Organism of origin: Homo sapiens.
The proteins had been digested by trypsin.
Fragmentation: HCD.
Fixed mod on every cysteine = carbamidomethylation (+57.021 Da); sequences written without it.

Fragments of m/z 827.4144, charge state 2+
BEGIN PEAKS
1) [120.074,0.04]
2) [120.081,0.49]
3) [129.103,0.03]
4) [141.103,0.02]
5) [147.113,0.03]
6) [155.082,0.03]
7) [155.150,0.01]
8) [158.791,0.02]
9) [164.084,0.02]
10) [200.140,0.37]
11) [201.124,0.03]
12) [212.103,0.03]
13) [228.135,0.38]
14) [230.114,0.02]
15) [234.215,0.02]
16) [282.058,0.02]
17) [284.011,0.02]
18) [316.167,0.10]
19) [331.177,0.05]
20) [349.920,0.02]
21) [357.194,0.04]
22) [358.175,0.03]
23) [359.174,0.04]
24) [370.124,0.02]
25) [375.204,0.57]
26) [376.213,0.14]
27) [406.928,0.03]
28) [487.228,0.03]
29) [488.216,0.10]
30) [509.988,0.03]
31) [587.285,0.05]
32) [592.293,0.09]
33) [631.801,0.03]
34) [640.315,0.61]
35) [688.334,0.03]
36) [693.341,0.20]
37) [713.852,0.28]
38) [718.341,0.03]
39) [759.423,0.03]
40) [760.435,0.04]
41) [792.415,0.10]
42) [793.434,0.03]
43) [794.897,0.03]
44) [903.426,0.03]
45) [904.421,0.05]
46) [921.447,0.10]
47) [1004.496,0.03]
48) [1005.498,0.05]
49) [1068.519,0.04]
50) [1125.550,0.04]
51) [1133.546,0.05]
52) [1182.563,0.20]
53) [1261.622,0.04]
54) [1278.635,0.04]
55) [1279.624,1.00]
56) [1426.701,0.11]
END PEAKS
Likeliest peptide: NLFPGGFQ[+0.9840]VTTDTQK
Conf.: confident
Modified residues: deamidation on Q8
Molecular formula: C74H112N18O25
Theoretical neutral mass: 1652.8046 Da
Error: +5.8 ppm
Bond coverage: 11 of 14
Protein match: Autophagy-related protein 9B (ATG9B, Q674R7)
Residues: 901-915
Measured neutral mass: 1652.814 Da
Residues whose order the peaks leave open: N1-L2, T11-D12, T13-Q14
Interpreted peaks:
120.08  imm F
129.10  y1-H2O
147.11  y1
155.08  internal PG
200.14  a2
201.12  internal VT
212.10  internal PGG
228.14  b2
230.11  internal TQ
357.19  b3-H2O
358.18  b3-NH3
359.17  internal FPGG
375.20  b3
376.21  y3
488.22  internal PGGFQ[+0.9840]
587.29  internal PGGFQ[+0.9840]V
592.29  y5
631.80  y12-NH3(2+)
640.32  y12(2+)
693.34  y6
713.85  y13(2+)
792.42  y7
903.43  y8-H2O
904.42  y8-NH3
921.45  y8
1068.52  y9
1125.55  y10
1182.56  y11
1261.62  y12-H2O
1279.62  y12
1426.70  y13